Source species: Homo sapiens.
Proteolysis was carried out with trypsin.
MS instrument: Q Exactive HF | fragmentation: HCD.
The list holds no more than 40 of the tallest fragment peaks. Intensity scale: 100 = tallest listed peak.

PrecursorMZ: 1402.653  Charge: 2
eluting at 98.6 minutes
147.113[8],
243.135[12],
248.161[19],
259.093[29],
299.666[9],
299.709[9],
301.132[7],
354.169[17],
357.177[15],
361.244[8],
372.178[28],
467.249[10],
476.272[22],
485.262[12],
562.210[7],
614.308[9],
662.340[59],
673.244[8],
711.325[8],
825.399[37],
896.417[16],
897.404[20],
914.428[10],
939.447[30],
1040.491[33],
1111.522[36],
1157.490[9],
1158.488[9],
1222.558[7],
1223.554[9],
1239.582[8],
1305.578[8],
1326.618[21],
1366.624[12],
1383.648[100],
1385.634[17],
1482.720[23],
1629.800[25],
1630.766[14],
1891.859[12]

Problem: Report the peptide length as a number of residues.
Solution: Its length is 24 residues.

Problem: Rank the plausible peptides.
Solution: EEILENWNM[Oxidation]FVGSQATNYGEDLTK - 0.99

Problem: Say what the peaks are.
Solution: 147.113 [y1], 248.161 [y2], 361.244 [y3], 476.272 [y4], 662.340 [y6], 825.399 [y7], 939.447 [y8], 1040.491 [y9], 1111.522 [y10], 1239.582 [y11], 1326.618 [y12], 1383.648 [y13], 1482.720 [y14], 1629.800 [y15], 259.093 [b2], 372.178 [b3], 485.262 [b4], 614.308 [b5], 914.428 [b7], 1222.558 [y11-NH3], 1366.624 [y13-NH3], 354.169 [b3-H2O], 467.249 [b4-H2O], 711.325 [b6-NH3], 896.417 [b7-H2O], 897.404 [b7-NH3], 1157.490 [b9-H2O], 1158.488 [b9-NH3], 243.135 [EI internal], 301.132 [NW internal], 357.177 [LEN internal], 562.210 [NWNM[Oxidation] internal], 1223.554 [y11-NH3 isotope]

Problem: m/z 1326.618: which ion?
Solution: Identity of m/z 1326.618: y12 - the last 12 residues (SQATNYGEDLTK), charge 1+.